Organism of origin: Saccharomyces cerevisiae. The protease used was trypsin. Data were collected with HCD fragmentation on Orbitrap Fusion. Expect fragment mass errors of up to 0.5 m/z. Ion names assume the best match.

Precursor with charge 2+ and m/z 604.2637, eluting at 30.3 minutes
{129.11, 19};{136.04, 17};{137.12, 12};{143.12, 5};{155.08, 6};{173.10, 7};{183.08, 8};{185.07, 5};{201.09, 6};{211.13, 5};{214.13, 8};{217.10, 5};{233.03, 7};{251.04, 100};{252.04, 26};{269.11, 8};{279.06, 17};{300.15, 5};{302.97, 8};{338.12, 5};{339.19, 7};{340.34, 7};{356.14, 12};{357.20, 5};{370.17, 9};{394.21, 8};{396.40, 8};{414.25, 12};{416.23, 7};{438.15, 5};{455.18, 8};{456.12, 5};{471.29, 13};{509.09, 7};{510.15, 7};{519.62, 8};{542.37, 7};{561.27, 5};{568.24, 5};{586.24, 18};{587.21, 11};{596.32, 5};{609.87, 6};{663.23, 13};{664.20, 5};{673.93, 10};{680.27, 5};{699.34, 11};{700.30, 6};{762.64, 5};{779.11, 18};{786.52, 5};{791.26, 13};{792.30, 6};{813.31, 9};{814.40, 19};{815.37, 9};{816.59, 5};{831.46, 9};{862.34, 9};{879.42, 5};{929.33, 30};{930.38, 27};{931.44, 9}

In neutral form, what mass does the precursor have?
1206.513 Da, which is the difference m/z − 1.00728 multiplied by 2.

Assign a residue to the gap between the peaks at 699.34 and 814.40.
Peak-to-peak difference 115.06; matches aspartate (D), residue mass 115.03.

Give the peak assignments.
{"y1": 155.08, "y2": 269.11, "y3": 370.17, "y4": 471.29, "y5": 586.24, "y6": 699.34, "y7": 814.40, "y8": 929.33, "b2": 279.06, "b3": 394.21, "b4": 509.09, "y5-H2O": 568.24, "a2": 251.04, "immonium Y": 136.04, "y6 iso1": 700.30, "y7 iso1": 815.37}

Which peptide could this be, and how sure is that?
DYDDIDTTNK(+8) [0.99]